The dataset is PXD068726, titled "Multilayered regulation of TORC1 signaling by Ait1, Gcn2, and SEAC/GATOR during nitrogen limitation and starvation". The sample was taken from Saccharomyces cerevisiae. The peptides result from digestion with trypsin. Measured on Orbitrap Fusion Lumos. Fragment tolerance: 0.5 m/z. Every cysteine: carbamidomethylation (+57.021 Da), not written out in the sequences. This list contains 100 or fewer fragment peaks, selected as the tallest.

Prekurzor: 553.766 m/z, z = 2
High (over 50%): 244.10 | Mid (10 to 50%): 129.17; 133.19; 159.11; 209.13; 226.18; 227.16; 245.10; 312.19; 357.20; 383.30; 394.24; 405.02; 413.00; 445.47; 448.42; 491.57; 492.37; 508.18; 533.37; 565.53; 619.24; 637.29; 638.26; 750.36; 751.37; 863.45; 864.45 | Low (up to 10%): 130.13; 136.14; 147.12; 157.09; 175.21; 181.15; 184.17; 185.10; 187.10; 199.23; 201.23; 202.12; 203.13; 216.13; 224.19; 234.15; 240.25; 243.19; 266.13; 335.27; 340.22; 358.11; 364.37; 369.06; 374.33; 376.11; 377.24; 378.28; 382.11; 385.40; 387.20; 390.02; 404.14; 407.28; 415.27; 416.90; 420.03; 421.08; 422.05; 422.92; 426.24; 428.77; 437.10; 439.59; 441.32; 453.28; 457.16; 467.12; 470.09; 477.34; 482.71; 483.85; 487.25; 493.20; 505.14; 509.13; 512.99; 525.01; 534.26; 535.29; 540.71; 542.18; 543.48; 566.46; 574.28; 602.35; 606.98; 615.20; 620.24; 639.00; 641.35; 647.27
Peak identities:
147.12  y1
234.15  y2
394.24  y3
508.18  y4
637.29  y5
750.36  y6
863.45  y7
244.10  b2
357.20  b3
129.17  y1-18
619.24  y5-18
226.18  b2-18
227.16  b2-17
340.22  b3-17
453.28  b4-17
216.13  a2 or y2-18
358.11  b3 isotope
509.13  y4 isotope
638.26  y5 isotope
751.37  y6 isotope
864.45  y7 isotope
Match: DQLIENCSK - secure
Chemical formula: C44H75N13O18S
Monoisotopic mass: 1105.5074 Da
Matched intensity: 43%
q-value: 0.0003
From protein: Proline dehydrogenase, mitochondrial (PUT1, P09368)
Residues: 220-228
Measured neutral mass: 1105.517 Da